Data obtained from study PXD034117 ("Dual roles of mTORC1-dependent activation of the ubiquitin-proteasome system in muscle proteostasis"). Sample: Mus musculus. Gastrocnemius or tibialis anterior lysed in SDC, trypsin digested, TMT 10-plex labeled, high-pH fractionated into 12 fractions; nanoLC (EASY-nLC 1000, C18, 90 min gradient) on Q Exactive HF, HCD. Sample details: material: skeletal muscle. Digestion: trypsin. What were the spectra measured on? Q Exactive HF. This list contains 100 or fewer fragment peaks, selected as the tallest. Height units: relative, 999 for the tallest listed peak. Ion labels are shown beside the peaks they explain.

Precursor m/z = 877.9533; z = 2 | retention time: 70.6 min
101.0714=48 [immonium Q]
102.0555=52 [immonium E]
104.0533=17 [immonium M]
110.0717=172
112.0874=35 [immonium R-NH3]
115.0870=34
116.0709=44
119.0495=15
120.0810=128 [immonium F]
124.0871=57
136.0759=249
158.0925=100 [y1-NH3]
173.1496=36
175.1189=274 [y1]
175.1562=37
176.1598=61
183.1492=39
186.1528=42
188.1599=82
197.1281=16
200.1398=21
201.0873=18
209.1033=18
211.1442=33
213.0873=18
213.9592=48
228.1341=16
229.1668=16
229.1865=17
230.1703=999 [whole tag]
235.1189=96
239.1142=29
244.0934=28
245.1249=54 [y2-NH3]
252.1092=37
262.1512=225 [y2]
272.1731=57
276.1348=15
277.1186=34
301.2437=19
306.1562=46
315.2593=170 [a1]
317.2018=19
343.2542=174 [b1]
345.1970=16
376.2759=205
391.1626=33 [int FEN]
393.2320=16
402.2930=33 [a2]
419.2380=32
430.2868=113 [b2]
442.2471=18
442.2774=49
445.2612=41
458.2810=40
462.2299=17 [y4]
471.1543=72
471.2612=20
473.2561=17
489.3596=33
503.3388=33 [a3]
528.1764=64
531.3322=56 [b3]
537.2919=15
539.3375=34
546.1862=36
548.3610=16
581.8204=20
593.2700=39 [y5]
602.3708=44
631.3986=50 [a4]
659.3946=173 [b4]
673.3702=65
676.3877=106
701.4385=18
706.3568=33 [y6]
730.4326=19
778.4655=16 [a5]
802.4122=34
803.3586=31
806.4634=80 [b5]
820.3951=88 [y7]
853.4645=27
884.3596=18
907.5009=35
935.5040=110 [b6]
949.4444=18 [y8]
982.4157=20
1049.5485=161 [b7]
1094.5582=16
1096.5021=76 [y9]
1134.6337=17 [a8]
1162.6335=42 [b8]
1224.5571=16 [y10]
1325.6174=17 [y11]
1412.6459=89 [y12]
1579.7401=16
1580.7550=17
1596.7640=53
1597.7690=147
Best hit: [TMT6plex]-LSTQFENLMAESR
Probability: 0.99
Other possibilities: none in contention
Chemical formula: C72[13C]4H124N19[15N]O25S
Monoisotopic mass: 1753.8872 Da
Matched intensity: 56%
Protein: Syncoilin (Sync, Q9EPM5)
Protein's organism: Mus musculus
Measured neutral mass: 1753.892 Da
Order taken from the database: A10-E11